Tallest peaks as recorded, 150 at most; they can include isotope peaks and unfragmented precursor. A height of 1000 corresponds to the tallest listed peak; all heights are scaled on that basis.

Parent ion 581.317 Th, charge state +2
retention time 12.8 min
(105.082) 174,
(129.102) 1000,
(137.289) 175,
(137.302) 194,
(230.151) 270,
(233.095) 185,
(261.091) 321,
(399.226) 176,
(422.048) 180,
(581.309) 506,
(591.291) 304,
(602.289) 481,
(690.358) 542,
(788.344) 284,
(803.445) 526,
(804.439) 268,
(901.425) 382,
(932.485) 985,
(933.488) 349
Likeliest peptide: TKELVEIC(pam)R, likely, 70%
Peak labels: 230.151 [b2] | 591.291 [y4] | 690.358 [y5] | 803.445 [y6] | 932.485 [y7] | 933.488 [y7 iso1]

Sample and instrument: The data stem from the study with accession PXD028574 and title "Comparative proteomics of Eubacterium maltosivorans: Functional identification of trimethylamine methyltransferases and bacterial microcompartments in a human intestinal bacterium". Source species: Eubacterium maltosivorans. Conditions of this sample: material: cells; medium: basal medium with 2.5 g/L peptone and 2.5 g/L yeast extract; treatment: betaine; dose: 20 mM; time: late exponential phase. Proteolytic enzyme: trypsin. Instrument: Orbitrap Exploris 480, HCD.